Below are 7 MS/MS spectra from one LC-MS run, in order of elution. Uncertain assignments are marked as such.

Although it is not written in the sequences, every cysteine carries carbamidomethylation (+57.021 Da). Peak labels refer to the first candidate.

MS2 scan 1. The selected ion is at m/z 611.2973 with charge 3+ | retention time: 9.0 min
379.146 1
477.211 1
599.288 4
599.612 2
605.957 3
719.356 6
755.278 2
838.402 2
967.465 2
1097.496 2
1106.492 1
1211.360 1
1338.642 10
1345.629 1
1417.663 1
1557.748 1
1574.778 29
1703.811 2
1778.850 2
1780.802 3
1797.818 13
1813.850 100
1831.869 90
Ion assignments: 838.402 y6, 967.465 y7, 1338.642 y10, 719.356 y11^2+, 1574.778 y12, 1703.811 y13, 1557.748 y12-17, 477.211 b4-17, 1106.492 b9-17, 1831.869 p
Best match: QEHVNKEEENYTRR
Match probability: 0.90
Molecular formula: C75H118N26O28 | Cleavages seen: 6 of 13 | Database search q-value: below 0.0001 | Protein: Heat shock protein Hsp20 (Fjoh_4413, A5FBJ9) | Protein's organism: Flavobacterium johnsoniae

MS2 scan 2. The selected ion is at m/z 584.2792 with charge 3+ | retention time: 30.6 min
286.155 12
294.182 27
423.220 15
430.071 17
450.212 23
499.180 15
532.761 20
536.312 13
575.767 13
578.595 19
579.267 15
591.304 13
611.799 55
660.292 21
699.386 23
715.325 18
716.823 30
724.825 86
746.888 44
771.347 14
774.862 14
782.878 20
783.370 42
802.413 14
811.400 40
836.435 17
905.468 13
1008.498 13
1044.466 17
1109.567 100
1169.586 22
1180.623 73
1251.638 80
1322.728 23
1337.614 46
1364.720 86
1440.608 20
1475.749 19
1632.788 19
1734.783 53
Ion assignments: 294.182 y2, 423.220 y3, 536.312 y4, 836.435 y6, 532.761 y9^2+, 611.799 y11^2+, 1337.614 y12, 782.878 y14^2+, 286.155 b2, 724.825 y13-17^2+, 1440.608 b13-17, 578.595 p-17^3+
Best match: WVQDGTGGNHYIEFK
Match probability: 0.99
Molecular formula: C80H111N21O24 | Cleavages seen: 9 of 14 | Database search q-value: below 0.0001 | Protein: Uncharacterized protein (SAMN05444388_108177, A0A1M5RL74) | Protein's organism: Flavobacterium johnsoniae
Probably mixed in: MEQLAAGFDKTESGLR (3+), giving 905.468 y8, 1109.567 y10, 1251.638 y12, 1364.720 y13

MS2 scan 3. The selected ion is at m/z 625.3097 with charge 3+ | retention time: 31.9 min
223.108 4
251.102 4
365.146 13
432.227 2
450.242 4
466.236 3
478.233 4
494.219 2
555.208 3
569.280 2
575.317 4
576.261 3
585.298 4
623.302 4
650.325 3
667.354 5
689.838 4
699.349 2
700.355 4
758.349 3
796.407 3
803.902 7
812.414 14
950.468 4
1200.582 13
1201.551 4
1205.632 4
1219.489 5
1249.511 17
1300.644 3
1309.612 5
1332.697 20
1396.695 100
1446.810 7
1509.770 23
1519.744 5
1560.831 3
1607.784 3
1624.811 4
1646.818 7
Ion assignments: 576.261 y5, 1200.582 y11, 650.325 y12^2+, 1396.695 y13, 1509.770 y14, 812.414 y15^2+, 251.102 b2, 365.146 b3, 478.233 b4, 1332.697 y13-64, 689.838 y13-18^2+, 803.902 y15-17^2+, 223.108 a2
Best match: SYNLPVGAHLM[+15.9949]VENGEK
Match probability: 0.90
Molecular formula: C81H128N22O27S | Cleavages seen: 6 of 16 | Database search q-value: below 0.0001 | Protein: DNA-directed RNA polymerase subunit beta' (rpoC, A5FIJ4) | Protein's organism: Flavobacterium johnsoniae

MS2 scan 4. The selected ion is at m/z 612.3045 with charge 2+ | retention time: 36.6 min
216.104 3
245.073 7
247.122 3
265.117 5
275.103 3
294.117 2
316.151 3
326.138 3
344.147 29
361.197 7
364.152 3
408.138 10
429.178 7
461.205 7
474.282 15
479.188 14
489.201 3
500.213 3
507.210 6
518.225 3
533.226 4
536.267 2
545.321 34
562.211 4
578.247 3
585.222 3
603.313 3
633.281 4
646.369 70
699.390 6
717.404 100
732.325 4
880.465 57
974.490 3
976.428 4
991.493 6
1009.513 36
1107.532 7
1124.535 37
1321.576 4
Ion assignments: 361.197 y2, 474.282 y3, 545.321 y4, 646.369 y5, 717.404 y6, 880.465 y7, 1009.513 y8, 1124.535 y9, 344.147 b3, 507.210 b4, 578.247 b5, 699.390 y6-18, 991.493 y8-18, 1107.532 y9-17, 326.138 b3-18, 489.201 b4-18, 732.325 b7-18, 316.151 a3, 603.313 p-18^2+, 364.152 EYA internal, 408.138 DEY internal
Best match: VDEYATALWR
Match probability: 0.99
Molecular formula: C56H82N14O17 | Cleavages seen: 8 of 9 | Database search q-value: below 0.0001 | Protein: Starch-binding associating with outer membrane (SAMN05444388_10230, A0A1M5IBU1) | Protein's organism: Flavobacterium johnsoniae

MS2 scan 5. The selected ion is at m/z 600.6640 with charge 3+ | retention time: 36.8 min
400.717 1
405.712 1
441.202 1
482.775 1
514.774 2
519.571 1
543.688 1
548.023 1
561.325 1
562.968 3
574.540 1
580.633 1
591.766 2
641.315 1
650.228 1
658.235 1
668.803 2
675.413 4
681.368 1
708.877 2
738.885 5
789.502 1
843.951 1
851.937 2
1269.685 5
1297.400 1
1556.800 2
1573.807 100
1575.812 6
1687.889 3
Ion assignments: 675.413 y6, 681.368 y12^2+, 738.885 y13^2+, 1573.807 y14, 843.951 y15^2+, 562.968 y15^3+, 1556.800 y14-17, 658.235 PDSNED internal
Best match: ILPDSNEDKILNSITK
Match probability: 0.80
Could also be: ILPDSNEDKIINSITK (0.05)
These differ only by I and L, which have the same mass.

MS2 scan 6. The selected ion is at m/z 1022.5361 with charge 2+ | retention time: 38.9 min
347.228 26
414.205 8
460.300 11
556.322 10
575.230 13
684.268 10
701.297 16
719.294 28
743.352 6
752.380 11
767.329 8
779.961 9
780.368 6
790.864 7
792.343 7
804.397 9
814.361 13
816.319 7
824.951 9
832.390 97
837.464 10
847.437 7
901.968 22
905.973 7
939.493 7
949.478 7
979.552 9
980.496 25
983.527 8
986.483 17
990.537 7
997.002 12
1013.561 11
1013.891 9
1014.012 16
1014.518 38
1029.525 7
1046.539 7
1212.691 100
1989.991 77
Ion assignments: 347.228 y3, 1212.691 y11, 901.968 y16^2+, 719.294 b6, 832.390 b7, 701.297 b6-18, 804.397 a7, 990.537 p-64^2+, 1014.012 p-17^2+, 1014.518 p-17^2+ isotope
Best match: IQEM[+15.9949]SNIPLEEGQVIISK
Match probability: 0.60

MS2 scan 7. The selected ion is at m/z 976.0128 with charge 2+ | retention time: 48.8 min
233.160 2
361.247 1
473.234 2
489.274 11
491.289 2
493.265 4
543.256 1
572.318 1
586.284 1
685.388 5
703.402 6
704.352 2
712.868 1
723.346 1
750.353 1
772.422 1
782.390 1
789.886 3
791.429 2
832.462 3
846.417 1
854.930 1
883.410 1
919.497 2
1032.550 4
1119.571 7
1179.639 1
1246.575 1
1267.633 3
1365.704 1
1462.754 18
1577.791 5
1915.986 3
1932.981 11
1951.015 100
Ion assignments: 493.265 y5, 703.402 y7, 1119.571 y12, 1365.704 y14, 1462.754 y15, 1577.791 y16, 489.274 b4, 685.388 b6, 832.462 b7, 919.497 b8, 772.422 y8-18, 1951.015 p
Best match: FLIDPVFSGNASPISGTTK
Match probability: 0.90
Molecular formula: C89H139N21O28 | Cleavages seen: 8 of 18 | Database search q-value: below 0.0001

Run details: Species sampled: Flavobacterium johnsoniae. The digest was prepared with trypsin. The data come from timsTOF Pro.